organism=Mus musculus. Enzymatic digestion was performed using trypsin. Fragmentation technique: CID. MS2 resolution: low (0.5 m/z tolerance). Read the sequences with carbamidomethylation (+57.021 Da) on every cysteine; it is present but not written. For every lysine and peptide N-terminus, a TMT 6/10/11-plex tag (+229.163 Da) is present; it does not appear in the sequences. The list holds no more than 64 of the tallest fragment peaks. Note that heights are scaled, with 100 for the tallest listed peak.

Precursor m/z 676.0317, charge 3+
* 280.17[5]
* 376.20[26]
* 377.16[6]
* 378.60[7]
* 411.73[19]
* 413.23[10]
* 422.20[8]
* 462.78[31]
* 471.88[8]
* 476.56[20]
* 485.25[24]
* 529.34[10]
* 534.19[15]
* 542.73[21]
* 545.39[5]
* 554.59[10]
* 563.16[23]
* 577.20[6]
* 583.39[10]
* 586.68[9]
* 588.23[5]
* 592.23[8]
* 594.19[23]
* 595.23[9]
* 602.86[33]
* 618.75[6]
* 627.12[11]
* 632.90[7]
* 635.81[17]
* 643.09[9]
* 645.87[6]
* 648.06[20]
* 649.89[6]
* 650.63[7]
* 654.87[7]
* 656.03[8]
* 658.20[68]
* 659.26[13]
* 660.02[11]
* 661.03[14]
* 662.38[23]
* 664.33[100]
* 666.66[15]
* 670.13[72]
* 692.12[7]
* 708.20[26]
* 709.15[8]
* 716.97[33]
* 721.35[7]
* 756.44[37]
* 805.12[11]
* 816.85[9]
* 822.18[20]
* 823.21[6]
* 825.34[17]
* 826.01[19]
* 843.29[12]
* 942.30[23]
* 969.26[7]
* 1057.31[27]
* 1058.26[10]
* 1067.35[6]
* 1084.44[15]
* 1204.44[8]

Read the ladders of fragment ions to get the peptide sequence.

The 3+ precursor at m/z 676.0317 corresponds to a neutral mass of 2025.073 Da.

y series, C-terminal residue first, counted from water plus a proton (19.018):
y1 376.20: +357.18 = K(+229.16)
y? 594.19: +217.99 = a gap that could be A + F, or A + M(+15.99), or M + S
y? 708.20: +114.01 = N
y? 822.18: +113.98 = N
y? 969.26: +147.08 = F
y? 1084.44: +115.18 = D
From the final y ion to the whole peptide (MH+): 941.64 = a stretch of undetermined residues

b ladder as read from the N-terminus, with a proton (1.007) as the base:
b? 643.09: +642.08 = a stretch of undetermined residues
b? 756.44: +113.35 = L/I
b? 843.29: +86.85 = S
b? 942.30: +99.01 = V
b? 1057.31: +115.01 = D
b? 1204.44: +147.13 = F

Reading, N- to C-terminus: {642.08}LSVDFNN{217.99}K (unresolved stretches are given as masses). L = Leu or Ile.

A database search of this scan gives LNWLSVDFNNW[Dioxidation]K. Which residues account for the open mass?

642.08 Da is [TMT6plex]-LNW, whose residues add up to 642.369.
217.99 Da is W[Dioxidation], whose residues add up to 218.069.
The whole peptide comes to 2025.073 Da, against 2025.073 measured.

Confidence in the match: 0.90
Annotation: 376.20: y1 | 377.16: y1 13C | 378.60: b4^2 | 411.73: y4^2 | 462.78: b6-H2O^2 | 471.88: b6^2 | 485.25: y5^2 | 529.34: b7^2 | 542.73: y6^2 | 577.20: y2-NH3 | 592.23: y7^2 | 594.19: y2 | 595.23: y2 13C | 602.86: b8^2 | 635.81: y8^2 | 643.09: b3 | 650.63: b9-H2O^2 | 670.13: p-H2O^3 | 692.12: y9^2 | 708.20: y3 | 709.15: y3 13C | 716.97: b10^2 | 756.44: b4 | 816.85: b11-H2O^2 | 822.18: y4 | 823.21: y4 13C | 825.34: b5-H2O | 826.01: b11^2 | 843.29: b5 | 942.30: b6 | 969.26: y5 | 1057.31: b7 | 1058.26: b7 13C | 1067.35: y6-NH3 | 1084.44: y6 | 1204.44: b8